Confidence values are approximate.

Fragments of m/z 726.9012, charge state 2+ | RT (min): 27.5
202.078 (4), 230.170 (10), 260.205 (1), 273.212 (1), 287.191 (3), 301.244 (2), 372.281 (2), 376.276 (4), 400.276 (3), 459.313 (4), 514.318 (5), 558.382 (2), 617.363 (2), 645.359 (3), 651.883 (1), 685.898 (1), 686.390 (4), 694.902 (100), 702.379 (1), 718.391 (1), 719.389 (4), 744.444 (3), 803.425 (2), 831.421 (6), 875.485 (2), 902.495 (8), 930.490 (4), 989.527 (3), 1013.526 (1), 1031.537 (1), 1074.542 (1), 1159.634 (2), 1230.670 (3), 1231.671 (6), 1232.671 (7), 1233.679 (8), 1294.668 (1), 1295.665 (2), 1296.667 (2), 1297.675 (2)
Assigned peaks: {"694.902": "precursor-CH4SO 2+", "230.170": "cleaved tag", "902.495": "a7", "831.421": "b6", "514.318": "b3", "376.276": "y1", "930.490": "b7", "459.313": "y2-CH4SO", "744.444": "y5-CH4SO", "400.276": "b2", "645.359": "b4", "989.527": "y7-CH4SO", "287.191": "b1", "372.281": "a2", "558.382": "y3-CH4SO", "803.425": "a6", "875.485": "y6-CH4SO", "617.363": "a4", "1013.526": "b8-CH4SO", "702.379": "b5", "718.391": "precursor-NH3 2+"}
Match: (tmt)-GLNMGEVM(ox)K(tmt)
Estimated probability: 90%
PTMs: a TMT 6/10/11-plex tag on the N-terminus, oxidation on M8 and a TMT 6/10/11-plex tag on K9
Molecular formula: C56[13C]8H111N13[15N]2O18S2
Theoretical neutral mass: 1451.7882 Da
Cleavages seen: 8 of 8
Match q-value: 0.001
Neutral mass: 1451.788 Da

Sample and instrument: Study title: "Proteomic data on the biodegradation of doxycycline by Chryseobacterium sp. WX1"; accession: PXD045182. Species: Chryseobacterium sp. P567. Proteins were digested with trypsin. Measured on Orbitrap Exploris 480 (HCD).